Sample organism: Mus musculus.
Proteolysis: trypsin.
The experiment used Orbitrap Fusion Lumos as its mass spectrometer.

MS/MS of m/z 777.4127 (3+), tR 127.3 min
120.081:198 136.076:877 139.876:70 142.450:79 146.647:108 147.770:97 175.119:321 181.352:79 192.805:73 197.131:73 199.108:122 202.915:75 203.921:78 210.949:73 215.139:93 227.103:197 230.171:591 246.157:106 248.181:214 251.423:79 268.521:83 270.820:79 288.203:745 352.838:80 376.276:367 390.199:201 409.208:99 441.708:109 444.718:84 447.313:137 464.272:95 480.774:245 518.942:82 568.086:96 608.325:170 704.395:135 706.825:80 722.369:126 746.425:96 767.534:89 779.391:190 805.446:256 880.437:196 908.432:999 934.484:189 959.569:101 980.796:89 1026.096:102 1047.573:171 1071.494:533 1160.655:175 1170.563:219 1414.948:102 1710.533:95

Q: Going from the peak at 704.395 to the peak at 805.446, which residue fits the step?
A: That is a gap of 101.051, so it matches threonine (T) (residue mass 101.048).

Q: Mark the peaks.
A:
m/z 175.12: y1
m/z 288.20: y2
m/z 704.40: y6
m/z 805.45: y7
m/z 934.48: y8
m/z 1047.57: y9
m/z 1160.66: y10
m/z 464.27: b2
m/z 608.33: b4
m/z 722.37: b5
m/z 779.39: b6
m/z 908.43: b7
m/z 1071.49: b8
m/z 1170.56: b9
m/z 880.44: a7
m/z 197.13: internal TL-H2O
m/z 215.14: internal TL
m/z 120.08: immonium F
m/z 136.08: immonium Y
m/z 230.17: tag ion

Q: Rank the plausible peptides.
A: [TMT6plex]-SFSGNGEYVLLETTLSDLR
Confidence: firm, 99%
Close rivals: none

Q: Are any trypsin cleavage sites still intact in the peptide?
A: It has none.